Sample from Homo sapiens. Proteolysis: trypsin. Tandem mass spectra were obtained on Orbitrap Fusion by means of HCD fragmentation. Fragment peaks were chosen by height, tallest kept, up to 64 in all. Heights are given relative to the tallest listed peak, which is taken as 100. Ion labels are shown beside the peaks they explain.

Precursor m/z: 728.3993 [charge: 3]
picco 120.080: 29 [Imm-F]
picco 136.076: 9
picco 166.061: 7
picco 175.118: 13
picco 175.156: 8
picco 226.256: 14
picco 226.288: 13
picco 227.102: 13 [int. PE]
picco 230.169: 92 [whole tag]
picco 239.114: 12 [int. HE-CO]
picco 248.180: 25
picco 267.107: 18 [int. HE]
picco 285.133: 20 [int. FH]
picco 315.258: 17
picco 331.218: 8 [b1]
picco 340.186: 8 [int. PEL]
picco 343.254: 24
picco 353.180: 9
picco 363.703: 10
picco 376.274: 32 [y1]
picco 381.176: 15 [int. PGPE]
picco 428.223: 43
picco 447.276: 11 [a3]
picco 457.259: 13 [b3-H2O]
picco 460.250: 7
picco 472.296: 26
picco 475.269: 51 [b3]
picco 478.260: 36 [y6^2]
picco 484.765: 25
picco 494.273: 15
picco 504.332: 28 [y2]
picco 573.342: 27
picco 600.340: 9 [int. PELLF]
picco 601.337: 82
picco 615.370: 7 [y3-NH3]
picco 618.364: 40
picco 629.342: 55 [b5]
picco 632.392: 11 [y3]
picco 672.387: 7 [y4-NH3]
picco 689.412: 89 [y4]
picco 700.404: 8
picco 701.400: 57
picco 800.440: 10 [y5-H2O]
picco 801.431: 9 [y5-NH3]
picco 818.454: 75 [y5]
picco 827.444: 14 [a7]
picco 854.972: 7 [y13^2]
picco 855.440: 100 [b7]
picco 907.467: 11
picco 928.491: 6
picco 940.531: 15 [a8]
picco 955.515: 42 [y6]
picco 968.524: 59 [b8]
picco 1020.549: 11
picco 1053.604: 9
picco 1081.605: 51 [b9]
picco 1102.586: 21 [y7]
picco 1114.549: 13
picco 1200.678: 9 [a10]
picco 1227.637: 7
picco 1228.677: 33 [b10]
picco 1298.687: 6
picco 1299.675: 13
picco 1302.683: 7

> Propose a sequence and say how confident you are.
1) [TMT6plex]-TGSPGPELLFHEGQQK[TMT6plex] [very strong, 99%]

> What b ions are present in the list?
b1, b3, b5, b7, b8, b9 and b10.

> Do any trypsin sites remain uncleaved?
No site was missed.